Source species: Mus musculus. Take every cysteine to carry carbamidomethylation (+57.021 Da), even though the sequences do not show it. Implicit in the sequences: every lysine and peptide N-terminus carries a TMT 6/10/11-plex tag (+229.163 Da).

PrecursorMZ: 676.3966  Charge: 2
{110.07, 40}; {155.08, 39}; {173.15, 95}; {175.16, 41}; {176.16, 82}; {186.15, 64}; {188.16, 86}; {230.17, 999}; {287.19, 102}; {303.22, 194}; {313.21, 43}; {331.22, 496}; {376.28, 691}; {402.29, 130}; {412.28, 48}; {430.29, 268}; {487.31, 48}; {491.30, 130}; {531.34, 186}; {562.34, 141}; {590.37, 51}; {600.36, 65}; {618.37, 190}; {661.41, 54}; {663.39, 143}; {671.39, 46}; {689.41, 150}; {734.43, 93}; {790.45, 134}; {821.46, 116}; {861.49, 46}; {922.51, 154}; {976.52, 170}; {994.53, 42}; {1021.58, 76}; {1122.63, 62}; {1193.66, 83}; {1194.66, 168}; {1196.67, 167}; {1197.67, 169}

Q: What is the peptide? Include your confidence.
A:
1. TVTSATAN[+0.9840]K, probability 0.99

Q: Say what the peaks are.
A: 230.17 -> intact tag, 303.22 -> a1, 331.22 -> b1, 376.28 -> y1, 402.29 -> a2, 412.28 -> b2-H2O, 430.29 -> b2, 491.30 -> y2, 531.34 -> b3, 562.34 -> y3, 590.37 -> a4, 600.36 -> b4-H2O, 618.37 -> b4, 661.41 -> a5, 663.39 -> y4, 671.39 -> b5-H2O, 689.41 -> b5, 734.43 -> y5, 790.45 -> b6, 821.46 -> y6, 861.49 -> b7, 922.51 -> y7, 976.52 -> b8, 1021.58 -> y8

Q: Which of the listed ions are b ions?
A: b1, b2, b3, b4, b5, b6, b7 and b8.